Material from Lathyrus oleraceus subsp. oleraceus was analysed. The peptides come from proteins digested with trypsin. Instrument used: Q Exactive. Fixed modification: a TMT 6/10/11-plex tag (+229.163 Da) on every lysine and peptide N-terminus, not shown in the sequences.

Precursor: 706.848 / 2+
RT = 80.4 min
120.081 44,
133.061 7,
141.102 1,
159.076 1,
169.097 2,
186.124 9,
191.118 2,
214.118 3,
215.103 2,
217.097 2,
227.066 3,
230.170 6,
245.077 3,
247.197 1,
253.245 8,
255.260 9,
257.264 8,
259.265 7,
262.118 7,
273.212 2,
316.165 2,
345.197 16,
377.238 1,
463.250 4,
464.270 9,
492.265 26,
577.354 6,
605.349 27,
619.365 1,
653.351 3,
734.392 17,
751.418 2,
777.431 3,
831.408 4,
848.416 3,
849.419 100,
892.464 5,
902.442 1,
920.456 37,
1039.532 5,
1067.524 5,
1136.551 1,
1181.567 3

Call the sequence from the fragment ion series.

The 2+ precursor at m/z 706.848 corresponds to a neutral mass of 1411.681 Da.

We read the b series from the N-terminus, starting from a proton (1.007):
b1 345.197: +344.190 = D with the terminal +229.16
b2 492.265: +147.068 = F
b3 605.349: +113.084 = L/I
b4 734.392: +129.043 = E
b5 849.419: +115.027 = D
b6 920.456: +71.037 = A
b7 1067.524: +147.068 = F
b8 1181.567: +114.043 = N
Last b ion to MH+ minus water: 213.11 = possibly G + R, or N + V

Reading, N- to C-terminus: DFLEDAFN<gap 213.11> (unresolved stretches are given as masses). I and L are not distinguished.

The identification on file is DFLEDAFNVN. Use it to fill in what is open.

The gap of 213.11 is VN, calculated 213.111.
Peptide mass: 1411.682 Da (calculated).

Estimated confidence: 99%
Interpreted peaks: 120.081 immonium F, 133.061 y1, 214.118 y2-H2O, 215.103 y2-NH3, 227.066 internal ED-H2O, 230.170 intact tag, 245.077 internal ED, 262.118 internal FN, 345.197 b1, 464.270 a2, 492.265 b2, 577.354 a3, 605.349 b3, 734.392 b4, 831.408 b5-H2O, 849.419 b5, 892.464 a6, 902.442 b6-H2O, 920.456 b6, 1039.532 a7, 1067.524 b7, 1181.567 b8